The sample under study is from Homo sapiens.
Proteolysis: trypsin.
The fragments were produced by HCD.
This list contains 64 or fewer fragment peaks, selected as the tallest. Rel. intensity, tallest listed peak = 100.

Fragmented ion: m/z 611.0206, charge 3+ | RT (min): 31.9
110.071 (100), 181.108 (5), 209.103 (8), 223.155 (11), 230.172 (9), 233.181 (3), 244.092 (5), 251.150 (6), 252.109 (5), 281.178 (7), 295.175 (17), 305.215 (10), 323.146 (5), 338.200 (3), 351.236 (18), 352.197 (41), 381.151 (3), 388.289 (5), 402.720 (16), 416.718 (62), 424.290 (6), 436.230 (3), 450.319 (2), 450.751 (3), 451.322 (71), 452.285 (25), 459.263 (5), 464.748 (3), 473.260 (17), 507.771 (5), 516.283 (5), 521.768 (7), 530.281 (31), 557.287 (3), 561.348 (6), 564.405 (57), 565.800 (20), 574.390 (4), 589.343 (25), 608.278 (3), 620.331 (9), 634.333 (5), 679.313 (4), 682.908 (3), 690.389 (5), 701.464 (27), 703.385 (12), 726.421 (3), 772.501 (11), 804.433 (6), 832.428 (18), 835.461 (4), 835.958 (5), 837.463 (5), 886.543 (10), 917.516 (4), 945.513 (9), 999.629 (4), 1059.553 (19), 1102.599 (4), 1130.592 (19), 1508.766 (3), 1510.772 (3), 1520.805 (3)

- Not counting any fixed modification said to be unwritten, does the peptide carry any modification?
  Yes: a TMTpro tag on the N-terminus and a TMTpro tag on K10.

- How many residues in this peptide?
  Its length is 10 residues.

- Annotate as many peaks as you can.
  110.07 = imm. H; 181.11 = int AH-CO; 209.10 = int AH; 223.16 = int HI-CO; 244.09 = int NE; 251.15 = int HI; 252.11 = int HN; 295.18 = b2^2; 305.22 = cleaved tag; 323.15 = int NAH; 351.24 = y3^2; 352.20 = b3^2; 381.15 = int HNE; 416.72 = b4^2; 424.29 = a1; 436.23 = int LNAH; 451.32 = y1; 452.29 = b1; 464.75 = b5-NH3^2; 473.26 = b5^2; 521.77 = b6-NH3^2; 530.28 = b6^2; 557.29 = b7-NH3^2; 561.35 = a2; 564.41 = y2; 565.80 = b7^2; 589.34 = b2; 634.33 = b8^2; 690.39 = y9^2; 701.46 = y3; 703.39 = b3; 772.50 = y4; 804.43 = a4; 832.43 = b4; 886.54 = y5; 917.52 = a5; 945.51 = b5; 999.63 = y6; 1059.55 = b6; 1102.60 = a7; 1130.59 = b7

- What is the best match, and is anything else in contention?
  [TMTpro]-FHNELNAHIK[TMTpro]
Est. probability: 0.99

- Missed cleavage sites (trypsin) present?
  No site was missed.

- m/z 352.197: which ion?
  What appears at m/z 352.197 is b3^2, namely the first 3 residues (FHN), charge 2+.